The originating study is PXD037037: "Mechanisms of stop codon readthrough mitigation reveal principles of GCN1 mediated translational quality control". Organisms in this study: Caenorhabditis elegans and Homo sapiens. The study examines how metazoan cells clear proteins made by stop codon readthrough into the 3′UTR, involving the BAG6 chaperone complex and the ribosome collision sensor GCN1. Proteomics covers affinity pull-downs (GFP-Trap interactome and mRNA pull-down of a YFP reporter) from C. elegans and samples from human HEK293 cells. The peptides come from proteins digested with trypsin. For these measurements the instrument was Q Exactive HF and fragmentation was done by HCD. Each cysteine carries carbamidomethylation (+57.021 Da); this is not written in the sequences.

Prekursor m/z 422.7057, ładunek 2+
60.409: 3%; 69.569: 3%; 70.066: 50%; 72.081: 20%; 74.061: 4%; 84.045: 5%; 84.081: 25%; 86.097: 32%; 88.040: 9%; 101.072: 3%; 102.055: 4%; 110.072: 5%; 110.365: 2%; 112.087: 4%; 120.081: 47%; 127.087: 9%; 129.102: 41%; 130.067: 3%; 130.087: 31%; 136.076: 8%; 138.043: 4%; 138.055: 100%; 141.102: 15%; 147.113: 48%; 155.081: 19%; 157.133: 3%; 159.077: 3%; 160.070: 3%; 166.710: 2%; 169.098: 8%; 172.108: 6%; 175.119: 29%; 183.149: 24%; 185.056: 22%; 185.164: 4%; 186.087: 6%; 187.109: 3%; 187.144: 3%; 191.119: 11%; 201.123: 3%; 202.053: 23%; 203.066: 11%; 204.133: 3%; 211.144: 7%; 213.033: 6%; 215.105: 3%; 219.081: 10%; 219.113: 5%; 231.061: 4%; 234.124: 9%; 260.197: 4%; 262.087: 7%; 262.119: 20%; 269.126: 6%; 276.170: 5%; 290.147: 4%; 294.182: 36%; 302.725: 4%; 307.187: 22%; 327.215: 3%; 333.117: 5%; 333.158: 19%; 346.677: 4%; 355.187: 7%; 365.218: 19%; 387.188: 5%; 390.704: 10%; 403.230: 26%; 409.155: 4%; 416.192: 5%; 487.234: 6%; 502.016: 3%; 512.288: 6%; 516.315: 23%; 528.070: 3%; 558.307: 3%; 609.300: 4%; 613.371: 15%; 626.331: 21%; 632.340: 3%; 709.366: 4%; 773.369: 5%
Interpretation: AM(ox)NFAFK
Certainty: very high
Modified residues: oxidation on M2; Bond coverage: 6 of 6; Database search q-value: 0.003; Measured neutral mass: 843.397 Da; Peptide ends: one end was not made by the enzyme; Residues whose order the peaks leave open: none
Assignments: 147.113 [y1]; 294.182 [y2]; 365.218 [y3]; 512.288 [y4]; 626.331 [y5]; 773.369 [y6]; 387.188 [y6++]; 219.081 [b2]; 129.102 [y1-H2O]; 130.087 [y1-NH3]; 276.170 [y2-H2O]; 609.300 [y5-NH3]; 709.366 [y6-CH4SO]; 355.187 [y6-CH4SO++]; 155.081 [b2-CH4SO]; 269.126 [b3-CH4SO]; 416.192 [b4-CH4SO]; 487.234 [b5-CH4SO]; 390.704 [parent-CH4SO++]; 333.158 [internal-NFA]; 409.155 [internal-M(ox)NF]; 84.081 [imm(K-NH3)]; 120.081 [imm(F)]